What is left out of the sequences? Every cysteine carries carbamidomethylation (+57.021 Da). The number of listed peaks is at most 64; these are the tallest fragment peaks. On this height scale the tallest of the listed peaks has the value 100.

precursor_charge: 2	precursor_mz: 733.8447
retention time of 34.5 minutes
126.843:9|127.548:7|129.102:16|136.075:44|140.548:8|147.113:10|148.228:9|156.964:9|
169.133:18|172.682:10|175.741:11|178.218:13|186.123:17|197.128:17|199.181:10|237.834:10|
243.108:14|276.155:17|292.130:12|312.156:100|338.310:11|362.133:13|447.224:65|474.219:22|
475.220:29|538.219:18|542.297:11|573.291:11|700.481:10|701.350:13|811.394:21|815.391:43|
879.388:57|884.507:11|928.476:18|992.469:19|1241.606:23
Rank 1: (+26.02)-LGDYINQVM(+15.99)DEK
Estimated confidence: 85%
Calculated mass: 1465.6759 Da; Precursor error: -0.7 ppm; Bonds covered: 7 of 11; Protein match: VWFA domain-containing protein (Fjoh_2058, A5FI82); Protein positions: 1303-1314; Species: Flavobacterium johnsoniae; Observed mass: 1465.675 Da
Interpreted peaks: 129.102 is y1-H2O+, 136.075 is immonium Y, 147.113 is y1+, 169.133 is a2+, 197.128 is b2+, 243.108 is int NQ, 276.155 is y2+, 312.156 is b3+, 447.224 is a4+, 474.219 is y4-CH4SO+, 475.220 is b4+, 538.219 is y4+, 573.291 is y5-CH4SO+, 701.350 is y6-CH4SO+, 815.391 is y7-CH4SO+, 879.388 is y7+, 928.476 is y8-CH4SO+, 992.469 is y8+

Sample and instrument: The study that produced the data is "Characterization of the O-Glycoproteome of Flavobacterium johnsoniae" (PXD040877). Source organism: Flavobacterium johnsoniae UW101. Recorded for this sample: strain: UW101; extract: SDS-PAGE gel bands, trypsin digest. Proteolysis: trypsin. The instrument was Orbitrap Fusion Lumos.